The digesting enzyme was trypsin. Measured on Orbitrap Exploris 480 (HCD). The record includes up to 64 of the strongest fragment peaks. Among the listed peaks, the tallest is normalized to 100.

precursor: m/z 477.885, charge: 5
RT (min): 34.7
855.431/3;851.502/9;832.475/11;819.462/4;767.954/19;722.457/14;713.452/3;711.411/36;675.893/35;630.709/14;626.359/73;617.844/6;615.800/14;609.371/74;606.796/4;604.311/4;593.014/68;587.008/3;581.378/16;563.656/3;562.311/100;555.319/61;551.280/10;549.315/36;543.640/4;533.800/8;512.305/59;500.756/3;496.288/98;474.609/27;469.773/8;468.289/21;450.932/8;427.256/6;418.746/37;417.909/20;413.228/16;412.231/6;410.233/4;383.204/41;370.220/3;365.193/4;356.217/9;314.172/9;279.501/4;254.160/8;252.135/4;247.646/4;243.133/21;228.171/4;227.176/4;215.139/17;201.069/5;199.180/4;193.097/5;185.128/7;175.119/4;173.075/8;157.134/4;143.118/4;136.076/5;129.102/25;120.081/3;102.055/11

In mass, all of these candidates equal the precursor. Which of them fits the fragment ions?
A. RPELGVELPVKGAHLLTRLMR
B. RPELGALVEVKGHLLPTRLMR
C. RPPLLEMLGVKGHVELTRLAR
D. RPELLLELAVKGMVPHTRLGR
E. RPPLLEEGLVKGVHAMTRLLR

The answer is RPELLLELAVKGMVPHTRLGR, option D. Count of matched b and y ions: 6 for A, 7 for B, 4 for C, 24 for D and 3 for E.

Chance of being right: 0.99
What each peak is:
immonium E	102.06
int. LA-CO	157.13
y1	175.12
int. LA	185.13
int. LL-CO	199.18
int. EL-CO	215.14
int. LL	227.18
int. VK	228.17
int. EL	243.13
b2	254.16
y7^3	279.50
int. ELA	314.17
int. ELL	356.22
b3-H2O	365.19
y6^2	370.22
b3	383.20
y7-NH3^2	410.23
y11^3	417.91
y7^2	418.75
y19^5	427.26
y12^3	450.93
y13^3	474.61
b4	496.29
y14^3	512.31
y9^2	533.80
y15^3	555.32
y10^2	562.31
a5	581.38
y16^3	593.01
b5	609.37
y11-NH3^2	617.84
y11^2	626.36
y17^3	630.71
y12^2	675.89
y13^2	711.41
b6	722.46
y14^2	767.95
y7-NH3	819.46
y15^2	832.48
b7	851.50